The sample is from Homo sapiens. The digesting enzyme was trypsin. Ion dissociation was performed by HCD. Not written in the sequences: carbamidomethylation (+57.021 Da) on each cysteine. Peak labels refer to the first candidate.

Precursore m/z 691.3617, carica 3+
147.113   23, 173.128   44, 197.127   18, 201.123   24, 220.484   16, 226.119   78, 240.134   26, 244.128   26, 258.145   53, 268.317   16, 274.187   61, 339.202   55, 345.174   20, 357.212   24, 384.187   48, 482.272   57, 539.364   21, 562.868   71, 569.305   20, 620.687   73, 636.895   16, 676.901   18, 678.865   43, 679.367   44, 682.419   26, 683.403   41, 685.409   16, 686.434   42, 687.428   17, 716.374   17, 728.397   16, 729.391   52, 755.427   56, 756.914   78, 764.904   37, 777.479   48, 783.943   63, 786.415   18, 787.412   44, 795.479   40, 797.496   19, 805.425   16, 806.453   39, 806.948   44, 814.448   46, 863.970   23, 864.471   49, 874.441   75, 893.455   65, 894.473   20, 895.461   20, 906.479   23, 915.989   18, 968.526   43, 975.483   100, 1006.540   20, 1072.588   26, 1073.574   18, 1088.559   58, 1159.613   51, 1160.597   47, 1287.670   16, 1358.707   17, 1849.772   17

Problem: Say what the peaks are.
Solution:
m/z 147.113: y1
m/z 482.272: y4
m/z 569.305: y5
m/z 716.374: y6
m/z 787.412: y7
m/z 874.441: y8
m/z 975.483: y9
m/z 1159.613: y11
m/z 1287.670: y12
m/z 1358.707: y13
m/z 786.415: y15++
m/z 244.128: b2
m/z 345.174: b3
m/z 226.119: b2-H2O
m/z 384.187: b4-H2O
m/z 895.461: b9-H2O
m/z 240.134: int. TGV-H2O
m/z 258.145: int. TGV
m/z 357.212: int. TGVV

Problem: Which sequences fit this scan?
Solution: (+43.01)-SLTGVVNAQALTSAFSPHTK
Assignment confidence: 0.99
Other candidates: none

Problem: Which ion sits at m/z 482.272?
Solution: The ion observed at m/z 482.272 is y4. It represents the last 4 residues (PHTK), charge 1+.

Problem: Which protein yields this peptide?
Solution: D-3-phosphoglycerate dehydrogenase (PHGDH, O43175), residues 311 to 330.